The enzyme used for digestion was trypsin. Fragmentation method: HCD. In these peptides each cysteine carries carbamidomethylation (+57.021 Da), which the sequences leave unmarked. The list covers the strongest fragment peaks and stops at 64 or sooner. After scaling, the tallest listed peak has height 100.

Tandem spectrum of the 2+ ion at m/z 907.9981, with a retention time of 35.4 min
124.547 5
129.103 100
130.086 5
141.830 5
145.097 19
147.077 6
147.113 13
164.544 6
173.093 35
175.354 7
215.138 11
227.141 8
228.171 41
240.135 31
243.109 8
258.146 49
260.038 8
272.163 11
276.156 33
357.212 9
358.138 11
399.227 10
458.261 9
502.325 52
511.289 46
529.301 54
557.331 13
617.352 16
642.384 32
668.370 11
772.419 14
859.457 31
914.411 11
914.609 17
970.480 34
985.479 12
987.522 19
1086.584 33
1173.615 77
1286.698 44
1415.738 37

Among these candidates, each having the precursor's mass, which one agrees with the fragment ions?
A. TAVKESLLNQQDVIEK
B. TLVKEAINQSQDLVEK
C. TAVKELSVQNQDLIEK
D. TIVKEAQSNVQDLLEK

Answer: C
Matched b and y fragment ions: 10 for A, 5 for B, 15 for C and 7 for D.

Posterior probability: 99%
Fragment annotation:
| m/z | ion |
|---|---|
| 129.103 | y1-H2O |
| 130.086 | y1-NH3 |
| 145.097 | a2 |
| 147.113 | y1 |
| 173.093 | b2 |
| 228.171 | VK internal |
| 243.109 | QN internal |
| 258.146 | y2-H2O |
| 272.163 | b3 |
| 276.156 | y2 |
| 357.212 | VKE internal |
| 358.138 | NQD internal |
| 458.261 | KELS internal |
| 502.325 | y4 |
| 511.289 | b5-H2O |
| 529.301 | b5 |
| 617.352 | y5 |
| 642.384 | b6 |
| 772.419 | y13²⁺ |
| 859.457 | y7 |
| 970.480 | y8-NH3 |
| 987.522 | y8 |
| 1086.584 | y9 |
| 1173.615 | y10 |
| 1286.698 | y11 |
| 1415.738 | y12 |